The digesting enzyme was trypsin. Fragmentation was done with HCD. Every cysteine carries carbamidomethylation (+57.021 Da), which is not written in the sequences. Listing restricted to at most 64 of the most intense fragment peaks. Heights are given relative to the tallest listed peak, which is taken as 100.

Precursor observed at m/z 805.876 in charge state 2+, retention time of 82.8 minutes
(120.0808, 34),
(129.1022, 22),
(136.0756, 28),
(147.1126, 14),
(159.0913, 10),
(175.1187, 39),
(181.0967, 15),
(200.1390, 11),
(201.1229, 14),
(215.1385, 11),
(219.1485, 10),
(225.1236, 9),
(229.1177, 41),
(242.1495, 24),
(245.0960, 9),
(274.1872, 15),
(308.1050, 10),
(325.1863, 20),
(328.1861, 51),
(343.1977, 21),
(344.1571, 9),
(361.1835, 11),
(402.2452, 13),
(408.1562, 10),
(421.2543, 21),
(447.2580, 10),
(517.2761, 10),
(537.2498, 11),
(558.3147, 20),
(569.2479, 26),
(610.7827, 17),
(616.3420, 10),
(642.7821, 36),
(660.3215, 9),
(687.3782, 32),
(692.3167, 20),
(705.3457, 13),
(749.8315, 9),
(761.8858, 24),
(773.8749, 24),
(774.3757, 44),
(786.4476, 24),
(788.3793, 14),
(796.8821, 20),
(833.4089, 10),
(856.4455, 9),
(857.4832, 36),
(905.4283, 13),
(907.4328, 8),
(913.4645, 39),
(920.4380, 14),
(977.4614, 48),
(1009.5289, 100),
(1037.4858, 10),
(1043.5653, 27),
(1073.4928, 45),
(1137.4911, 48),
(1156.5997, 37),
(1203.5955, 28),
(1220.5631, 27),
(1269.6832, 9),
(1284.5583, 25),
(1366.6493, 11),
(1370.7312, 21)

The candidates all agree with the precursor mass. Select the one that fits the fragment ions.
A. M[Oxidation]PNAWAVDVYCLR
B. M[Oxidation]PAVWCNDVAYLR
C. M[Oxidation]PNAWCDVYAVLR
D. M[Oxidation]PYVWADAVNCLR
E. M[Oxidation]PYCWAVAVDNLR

E, peptide M[Oxidation]PYCWAVAVDNLR. The b and y ions that match come to 3 for A, 3 for B, 3 for C, 5 for D and 12 for E.

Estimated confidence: 99%
Fragment ions: y1 +R at 175.1187, y3 +NL at 402.2452, y4 +D at 517.2761, y5 +V at 616.3420, y6 +A at 687.3782, y7 +V at 786.4476, y8 +A at 857.4832, y9 +W at 1043.5653, y10 +C at 1203.5955, y11 +Y at 1366.6493, b2 +M[Oxidation]P at 245.0960, b3 +Y at 408.1562, b2-CH4SO at 181.0967, parent-CH4SO++ at 773.8749, AVA internal at 242.1495, immonium Y at 136.0756, immonium W at 159.0913, parent-CH4SO++ M+1 at 774.3757